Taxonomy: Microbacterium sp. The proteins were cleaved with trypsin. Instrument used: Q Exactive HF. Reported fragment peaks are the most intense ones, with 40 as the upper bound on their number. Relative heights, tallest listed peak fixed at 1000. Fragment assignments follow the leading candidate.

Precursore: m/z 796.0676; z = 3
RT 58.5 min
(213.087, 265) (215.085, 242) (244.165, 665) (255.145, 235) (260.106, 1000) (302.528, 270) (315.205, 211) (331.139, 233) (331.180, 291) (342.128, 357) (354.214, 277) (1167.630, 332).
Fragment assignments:
244.165: y2 +PK
315.205: y3 +A
1167.630: y10
260.106: b3 +AGM
213.087: internal PD
342.128: internal PDE
Leading candidate: AGMVAPDETTFVYLEGRPHAPK
Probability correct: 60%
Alternative assignments: nothing close